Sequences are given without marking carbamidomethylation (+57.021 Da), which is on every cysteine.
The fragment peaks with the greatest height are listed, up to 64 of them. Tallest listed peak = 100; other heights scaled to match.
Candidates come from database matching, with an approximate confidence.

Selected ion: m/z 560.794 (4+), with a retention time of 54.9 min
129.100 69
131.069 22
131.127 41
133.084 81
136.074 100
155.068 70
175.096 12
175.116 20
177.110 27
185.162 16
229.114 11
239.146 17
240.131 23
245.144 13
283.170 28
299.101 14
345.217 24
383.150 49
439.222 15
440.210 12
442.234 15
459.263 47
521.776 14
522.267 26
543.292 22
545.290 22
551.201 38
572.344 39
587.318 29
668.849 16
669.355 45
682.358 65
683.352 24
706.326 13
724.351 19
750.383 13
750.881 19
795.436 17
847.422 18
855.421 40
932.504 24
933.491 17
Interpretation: QGEGLKQYYLQHIHELQR - very likely, 90%
PTMs: none
Calculated monoisotopic mass: 2239.1498 Da
Protein: 26S proteasome regulatory subunit 8 homolog A (RPT6A, Q9C5U3)
Taxon: Arabidopsis thaliana
Assigned peaks: 136.074 (Y immonium), 175.116 (y1), 440.210 (internal YYL), 521.776 (y8-18^2), 522.267 (y8-17^2), 545.290 (y4), 587.318 (y9^2), 668.849 (y10^2), 682.358 (y5), 724.351 (b7-17), 750.383 (y11^2), 750.881 (y11^2 iso1), 795.436 (y6), 932.504 (y7)

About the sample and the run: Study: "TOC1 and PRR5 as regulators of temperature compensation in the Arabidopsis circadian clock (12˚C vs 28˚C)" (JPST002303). Sample source (organism): Arabidopsis thaliana. The enzyme used for digestion was trypsin. MS2 spectra: HCD, acquired on Orbitrap Exploris 480.